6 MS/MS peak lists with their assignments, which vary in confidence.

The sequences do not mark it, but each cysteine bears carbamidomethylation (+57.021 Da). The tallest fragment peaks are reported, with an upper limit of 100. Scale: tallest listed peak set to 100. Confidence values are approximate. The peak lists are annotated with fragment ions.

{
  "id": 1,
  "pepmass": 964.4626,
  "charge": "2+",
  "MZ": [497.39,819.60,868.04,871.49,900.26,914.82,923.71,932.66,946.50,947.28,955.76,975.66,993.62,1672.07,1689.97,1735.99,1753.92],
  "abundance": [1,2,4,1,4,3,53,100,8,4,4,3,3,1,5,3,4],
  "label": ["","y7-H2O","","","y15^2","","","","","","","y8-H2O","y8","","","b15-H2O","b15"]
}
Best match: ETM(ox)QSLNDRLASYLDR
Confidence: 90%
Explained intensity: 9%
Bond coverage: 3 of 15
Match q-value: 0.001
Measured neutral mass: 1926.911 Da

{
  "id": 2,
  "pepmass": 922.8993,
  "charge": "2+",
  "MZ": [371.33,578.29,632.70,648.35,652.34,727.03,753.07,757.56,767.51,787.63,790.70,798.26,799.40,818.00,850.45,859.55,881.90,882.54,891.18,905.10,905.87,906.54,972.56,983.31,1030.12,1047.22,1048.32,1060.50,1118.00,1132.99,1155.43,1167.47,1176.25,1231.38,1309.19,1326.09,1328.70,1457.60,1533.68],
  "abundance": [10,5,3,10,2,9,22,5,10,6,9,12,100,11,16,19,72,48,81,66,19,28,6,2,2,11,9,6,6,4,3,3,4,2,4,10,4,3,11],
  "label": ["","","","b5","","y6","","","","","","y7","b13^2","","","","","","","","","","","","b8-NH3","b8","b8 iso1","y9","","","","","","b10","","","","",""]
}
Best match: NM(ox)EKEHM(ox)DAINHDTK
Confidence: 99%
Explained intensity: 25%
Bond coverage: 6 of 14
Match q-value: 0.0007
Measured neutral mass: 1843.784 Da

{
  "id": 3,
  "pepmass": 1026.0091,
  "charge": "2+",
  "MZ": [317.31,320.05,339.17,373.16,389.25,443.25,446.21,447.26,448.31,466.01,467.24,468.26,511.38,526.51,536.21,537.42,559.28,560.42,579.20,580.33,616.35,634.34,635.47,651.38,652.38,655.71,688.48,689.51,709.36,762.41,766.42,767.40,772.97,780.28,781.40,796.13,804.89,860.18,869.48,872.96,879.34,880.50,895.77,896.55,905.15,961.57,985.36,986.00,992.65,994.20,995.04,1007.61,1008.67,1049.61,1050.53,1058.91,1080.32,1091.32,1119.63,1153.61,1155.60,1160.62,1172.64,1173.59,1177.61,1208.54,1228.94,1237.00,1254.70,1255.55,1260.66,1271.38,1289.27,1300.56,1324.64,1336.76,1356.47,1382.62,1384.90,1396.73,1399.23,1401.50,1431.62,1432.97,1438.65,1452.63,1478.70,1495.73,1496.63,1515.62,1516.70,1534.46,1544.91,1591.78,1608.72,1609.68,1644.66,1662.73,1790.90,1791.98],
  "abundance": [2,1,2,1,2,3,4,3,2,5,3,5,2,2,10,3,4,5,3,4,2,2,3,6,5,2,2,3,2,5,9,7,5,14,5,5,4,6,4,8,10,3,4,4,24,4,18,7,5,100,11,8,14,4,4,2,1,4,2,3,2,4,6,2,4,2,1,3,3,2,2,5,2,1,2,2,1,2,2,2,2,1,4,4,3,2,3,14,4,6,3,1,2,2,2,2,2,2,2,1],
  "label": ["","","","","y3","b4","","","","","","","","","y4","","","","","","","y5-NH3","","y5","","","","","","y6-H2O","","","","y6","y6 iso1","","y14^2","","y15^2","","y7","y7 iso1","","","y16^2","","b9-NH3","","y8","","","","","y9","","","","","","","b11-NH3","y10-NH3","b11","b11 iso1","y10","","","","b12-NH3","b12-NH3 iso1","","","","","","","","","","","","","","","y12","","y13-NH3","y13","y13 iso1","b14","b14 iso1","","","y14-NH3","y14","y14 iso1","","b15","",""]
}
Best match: LEAELGNM(ox)QGLVEDFKNK
Confidence: 99%
Explained intensity: 36%
Bond coverage: 13 of 17
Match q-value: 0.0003
Measured neutral mass: 2050.004 Da

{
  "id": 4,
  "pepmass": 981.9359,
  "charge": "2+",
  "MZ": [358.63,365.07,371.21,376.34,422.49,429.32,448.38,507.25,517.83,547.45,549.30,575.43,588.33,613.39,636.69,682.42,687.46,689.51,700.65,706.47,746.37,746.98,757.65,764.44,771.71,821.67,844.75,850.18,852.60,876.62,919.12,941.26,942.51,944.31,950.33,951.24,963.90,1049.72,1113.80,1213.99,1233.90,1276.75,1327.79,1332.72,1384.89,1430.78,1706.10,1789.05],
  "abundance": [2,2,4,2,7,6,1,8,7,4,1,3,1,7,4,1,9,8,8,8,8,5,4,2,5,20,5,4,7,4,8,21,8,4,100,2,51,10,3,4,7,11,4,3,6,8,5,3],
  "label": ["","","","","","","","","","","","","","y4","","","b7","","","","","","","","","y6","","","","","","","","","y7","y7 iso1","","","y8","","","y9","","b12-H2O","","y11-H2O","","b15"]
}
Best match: ASVEKGDYYEAHQM(ox)YR
Confidence: 99%
Explained intensity: 40%
Bond coverage: 6 of 15
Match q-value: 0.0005
Measured neutral mass: 1961.857 Da

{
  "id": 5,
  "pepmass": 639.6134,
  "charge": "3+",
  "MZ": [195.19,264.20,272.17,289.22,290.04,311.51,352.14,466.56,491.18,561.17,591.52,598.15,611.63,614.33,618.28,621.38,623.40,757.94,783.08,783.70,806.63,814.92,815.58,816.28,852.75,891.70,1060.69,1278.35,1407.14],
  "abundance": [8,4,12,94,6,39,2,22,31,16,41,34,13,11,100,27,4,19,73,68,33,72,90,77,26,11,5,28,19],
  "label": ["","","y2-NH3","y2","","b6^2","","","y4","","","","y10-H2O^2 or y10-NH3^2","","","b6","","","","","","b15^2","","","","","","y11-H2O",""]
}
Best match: GPRPGRGDM(ox)EQNDSDNR
Confidence: 90%
Explained intensity: 32%
Bond coverage: 3 of 16
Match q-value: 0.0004
Measured neutral mass: 1915.818 Da

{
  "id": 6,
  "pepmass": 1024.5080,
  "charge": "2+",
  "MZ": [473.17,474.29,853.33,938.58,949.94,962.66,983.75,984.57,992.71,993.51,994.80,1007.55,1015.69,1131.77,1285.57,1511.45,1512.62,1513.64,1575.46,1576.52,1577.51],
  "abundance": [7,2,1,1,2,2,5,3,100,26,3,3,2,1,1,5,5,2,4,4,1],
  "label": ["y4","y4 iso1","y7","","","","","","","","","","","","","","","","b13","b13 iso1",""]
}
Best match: LAQALHEM(ox)REQHDAQVR
Confidence: 60%
Measured neutral mass: 2047.001 Da

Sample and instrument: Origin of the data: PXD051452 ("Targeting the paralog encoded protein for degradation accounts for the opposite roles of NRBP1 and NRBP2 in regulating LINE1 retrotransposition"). Organism: Homo sapiens. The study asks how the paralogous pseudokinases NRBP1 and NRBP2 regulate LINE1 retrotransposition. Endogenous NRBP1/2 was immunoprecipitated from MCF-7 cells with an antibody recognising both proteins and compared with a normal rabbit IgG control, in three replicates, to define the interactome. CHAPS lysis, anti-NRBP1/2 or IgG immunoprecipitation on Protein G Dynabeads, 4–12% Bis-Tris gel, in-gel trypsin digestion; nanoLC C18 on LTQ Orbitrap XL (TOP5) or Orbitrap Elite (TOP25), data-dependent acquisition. Proteolysis was carried out with trypsin. Fragments were measured at unit resolution, so match them within 0.5 m/z.